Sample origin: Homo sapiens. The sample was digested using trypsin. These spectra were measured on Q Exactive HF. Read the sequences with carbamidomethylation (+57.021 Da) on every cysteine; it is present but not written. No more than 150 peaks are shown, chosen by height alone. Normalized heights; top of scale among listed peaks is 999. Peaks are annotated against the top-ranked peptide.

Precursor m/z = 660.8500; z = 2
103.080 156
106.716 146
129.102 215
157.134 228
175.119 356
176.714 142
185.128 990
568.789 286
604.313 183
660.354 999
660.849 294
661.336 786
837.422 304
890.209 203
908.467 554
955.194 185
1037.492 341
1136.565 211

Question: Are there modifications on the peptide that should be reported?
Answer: No, none.

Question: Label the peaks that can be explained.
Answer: 175.119 = y1 +R, 837.422 = y6, 908.467 = y7 +A, 1037.492 = y8 +E, 1136.565 = y9 +V, 568.789 = y9^2, 604.313 = y10^2 +A, 185.128 = b2 +IA, 157.134 = a2, 660.849 = prec^2

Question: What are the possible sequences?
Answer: IAVEAQNKYER
Assignment confidence: 99%
Other possibilities: -

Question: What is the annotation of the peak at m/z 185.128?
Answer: You are looking at b2 at m/z 185.128, which corresponds to the first 2 residues (IA), charge 1+.

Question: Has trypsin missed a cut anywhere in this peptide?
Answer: Missed after K8; count 1.